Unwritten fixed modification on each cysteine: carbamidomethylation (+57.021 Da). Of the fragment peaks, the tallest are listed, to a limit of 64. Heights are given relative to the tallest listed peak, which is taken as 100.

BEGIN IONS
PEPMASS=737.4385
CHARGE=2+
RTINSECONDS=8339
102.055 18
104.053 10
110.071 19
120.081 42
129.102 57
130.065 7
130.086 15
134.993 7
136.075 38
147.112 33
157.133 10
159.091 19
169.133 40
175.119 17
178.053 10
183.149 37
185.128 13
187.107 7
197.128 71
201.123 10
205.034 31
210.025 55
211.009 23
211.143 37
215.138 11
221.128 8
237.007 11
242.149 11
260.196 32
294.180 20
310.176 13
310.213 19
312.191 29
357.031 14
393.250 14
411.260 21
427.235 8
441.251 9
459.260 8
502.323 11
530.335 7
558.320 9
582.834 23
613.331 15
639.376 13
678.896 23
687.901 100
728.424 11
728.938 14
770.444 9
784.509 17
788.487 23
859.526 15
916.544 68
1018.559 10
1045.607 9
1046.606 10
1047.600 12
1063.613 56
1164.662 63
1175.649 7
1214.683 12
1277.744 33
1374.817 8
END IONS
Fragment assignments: y1 +K (147.112), y2 +L (260.196), y4 +LE (502.323), y7 +GTK (788.487), y8 +A (859.526), y9 +G (916.544), y10 +F (1063.613), y11 +T (1164.662), y11²⁺ (582.834), y12 +L (1277.744), y12²⁺ (639.376), y13²⁺ +P (687.901), b2 +VP (197.128), b3 +L (310.213), b4 +T (411.260), b12 (1214.683), y1-H2O (129.102), y1-NH3 (130.086), y10-H2O (1045.607), y13-H2O²⁺ (678.896), b4-H2O (393.250), a2 (169.133), prec-H2O²⁺ (728.424), internal PL-CO (183.149), internal PL (211.143), internal LT (215.138), internal PLT-H2O (294.180), internal PLT (312.191), internal PLTF (459.260), immonium E (102.055), immonium F (120.081), y10-H2O iso1 (1046.606), y10-H2O iso2 (1047.600)
Interpretation: VPLTFGAGTKLELK
Chance of being right: 99%
Mods: none
Formula: C69H116N16O19
Theoretical neutral mass: 1472.8603 Da
Matched intensity: 69%
Observed mass: 1472.862 Da
Order taken from the database: G8-K10, L11-E12

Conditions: Species in the dataset: Homo sapiens and Mus musculus. The protease here was trypsin. These spectra were measured on Q Exactive.